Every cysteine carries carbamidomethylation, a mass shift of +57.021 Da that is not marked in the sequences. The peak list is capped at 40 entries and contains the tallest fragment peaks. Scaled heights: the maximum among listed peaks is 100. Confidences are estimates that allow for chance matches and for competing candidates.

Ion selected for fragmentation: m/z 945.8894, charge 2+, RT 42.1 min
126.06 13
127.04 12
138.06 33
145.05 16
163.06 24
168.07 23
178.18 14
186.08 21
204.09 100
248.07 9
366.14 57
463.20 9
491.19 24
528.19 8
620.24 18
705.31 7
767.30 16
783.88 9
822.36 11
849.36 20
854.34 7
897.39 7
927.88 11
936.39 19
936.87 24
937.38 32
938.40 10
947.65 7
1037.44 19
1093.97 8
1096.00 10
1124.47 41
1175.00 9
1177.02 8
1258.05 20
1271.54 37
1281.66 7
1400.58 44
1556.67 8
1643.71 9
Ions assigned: y7 705.31, y9 849.36, y10 936.39, y11 1037.44, y12 1124.47, y13 1271.54, y14 1400.58, y16 1556.67, y17 1643.71, y17(2+) 822.36, b2 248.07, b5 491.19, b6 620.24, b7 767.30, b8 854.34, a5 463.20, precursor-H2O(2+) 936.87, precursor-NH3(2+) 937.38
Plausible peptides:
#1 SCSGVEFSTSGSSN[Ammonia-loss]TDTGK (65%)

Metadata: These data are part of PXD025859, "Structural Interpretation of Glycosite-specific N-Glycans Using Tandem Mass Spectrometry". Experimental condition: organism: Mus musculus; material: brain; treatment: sialidase. Digested with trypsin. The spectra come from Orbitrap Fusion Lumos, and fragmentation was by HCD.